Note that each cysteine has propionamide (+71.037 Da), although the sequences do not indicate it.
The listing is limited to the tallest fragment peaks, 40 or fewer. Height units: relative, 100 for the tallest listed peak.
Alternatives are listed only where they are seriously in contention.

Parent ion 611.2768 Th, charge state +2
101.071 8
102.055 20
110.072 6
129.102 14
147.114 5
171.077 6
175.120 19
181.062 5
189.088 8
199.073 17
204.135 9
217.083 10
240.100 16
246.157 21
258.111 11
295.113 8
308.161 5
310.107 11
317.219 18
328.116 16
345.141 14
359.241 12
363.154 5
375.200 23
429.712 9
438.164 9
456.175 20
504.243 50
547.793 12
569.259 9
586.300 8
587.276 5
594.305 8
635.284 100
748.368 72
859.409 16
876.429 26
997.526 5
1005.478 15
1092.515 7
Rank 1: ESEQLMEEAR
ID confidence: confident
Modifications: none
Precursor mass error: +3.9 ppm
Share of listed intensity explained: 78%
Backbone bonds with an ion: 9 of 9
From protein: Ribonuclease J (rnj, A0A1M6B740)
Neutral mass: 1220.539 Da
Residues whose order the peaks leave open: none
Explained peaks: 175.120 y_1; 246.157 y_2; 375.200 y_3; 504.243 y_4; 635.284 y_5; 748.368 y_6; 876.429 y_7; 1005.478 y_8; 1092.515 y_9; 217.083 b_2; 587.276 b_5; 859.409 y_7-NH3; 429.712 y_7-H2O++; 199.073 b_2-H2O; 328.116 b_3-H2O; 456.175 b_4-H2O; 569.259 b_5-H2O; 102.055 a_1; 189.088 a_2; 240.100 int(EQ-H2O); 258.111 int(EQ); 345.141 int(SEQ); 101.071 imm. Q

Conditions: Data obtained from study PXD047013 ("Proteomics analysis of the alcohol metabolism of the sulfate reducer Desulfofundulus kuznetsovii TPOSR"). Sample origin: Desulfofundulus sp. TPOSR. Experimental condition: strain: TPOSR (DSM 110707); genome: GCF_011393055.1; material: cells; treatment: lactate (20 mM) as electron donor; time: mid-exponential phase. Protein digestion was performed with trypsin. Note that the data were acquired on Orbitrap Exploris 480 with HCD fragmentation.